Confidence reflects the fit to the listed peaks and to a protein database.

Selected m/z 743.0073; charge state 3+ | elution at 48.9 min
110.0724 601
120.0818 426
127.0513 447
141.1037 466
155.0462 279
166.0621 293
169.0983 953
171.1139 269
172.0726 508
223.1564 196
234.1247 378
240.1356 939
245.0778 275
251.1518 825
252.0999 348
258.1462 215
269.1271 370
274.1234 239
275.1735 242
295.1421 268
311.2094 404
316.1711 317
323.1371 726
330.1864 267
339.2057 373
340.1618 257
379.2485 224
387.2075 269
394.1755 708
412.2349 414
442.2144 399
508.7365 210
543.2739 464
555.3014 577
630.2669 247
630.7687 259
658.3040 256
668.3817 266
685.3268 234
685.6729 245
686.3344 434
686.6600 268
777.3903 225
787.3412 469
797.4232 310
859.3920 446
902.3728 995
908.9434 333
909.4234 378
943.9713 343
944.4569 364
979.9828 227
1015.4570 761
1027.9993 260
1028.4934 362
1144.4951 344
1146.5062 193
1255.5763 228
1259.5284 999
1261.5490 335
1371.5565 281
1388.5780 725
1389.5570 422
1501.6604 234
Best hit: NPAAVC[Carbamidomethyl]LLEN[Deamidated]ELDEDMHQK
Conf.: 0.99
Mods: carbamidomethylation on C6 and deamidation on N10
Theoretical neutral mass: 2225.9933 Da
Mass error: +3.0 ppm
Bonds covered: 11 of 18
Species: Homo sapiens
Precursor neutral mass: 2226.000 Da
Order taken from the database: N1-L7, Q18-K19
Assigned peaks: 275.17 [y2]; 412.23 [y3]; 543.27 [y4]; 658.30 [y5]; 787.34 [y6]; 394.18 [y6^2+]; 902.37 [y7]; 1015.46 [y8]; 1144.50 [y9]; 1259.53 [y10]; 630.27 [y10^2+]; 1388.58 [y11]; 1501.66 [y12]; 258.15 [y2-NH3]; 1371.56 [y11-NH3]; 240.14 [int PAA]; 339.21 [int PAAV]; 387.21 [int C[Carbamidomethyl]LL]; 110.07 [imm H]; 630.77 [y10^2+ isotope]

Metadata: Derived from Homo sapiens. Precursors were fragmented using HCD.